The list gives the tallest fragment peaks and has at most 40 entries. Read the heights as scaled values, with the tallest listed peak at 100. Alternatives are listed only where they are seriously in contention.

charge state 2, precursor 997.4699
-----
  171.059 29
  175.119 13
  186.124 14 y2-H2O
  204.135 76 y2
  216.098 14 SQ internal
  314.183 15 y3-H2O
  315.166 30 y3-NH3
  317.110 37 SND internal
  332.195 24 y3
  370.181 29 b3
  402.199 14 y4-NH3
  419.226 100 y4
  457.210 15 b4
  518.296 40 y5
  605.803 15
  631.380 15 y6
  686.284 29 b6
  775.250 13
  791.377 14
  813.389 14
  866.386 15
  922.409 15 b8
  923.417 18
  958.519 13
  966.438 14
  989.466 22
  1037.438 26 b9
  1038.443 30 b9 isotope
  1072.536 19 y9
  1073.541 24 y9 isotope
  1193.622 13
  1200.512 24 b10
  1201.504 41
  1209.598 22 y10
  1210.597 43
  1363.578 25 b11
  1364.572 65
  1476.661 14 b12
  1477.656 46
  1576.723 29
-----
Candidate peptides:
1. C(pyrocam)LLSNDVHDYYIVSQGK 0.70
2. something unlisted 0.30
Precursor neutral mass: 1992.925 Da

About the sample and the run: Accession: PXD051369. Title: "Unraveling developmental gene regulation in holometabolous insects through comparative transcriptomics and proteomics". Sample organism: Bombyx mori. Recorded for this sample: material: whole animal; time: pupa, day 3 post-pupation; stage: pupa. Cleaved with trypsin. MS2 spectra: HCD, acquired on Orbitrap Exploris 480.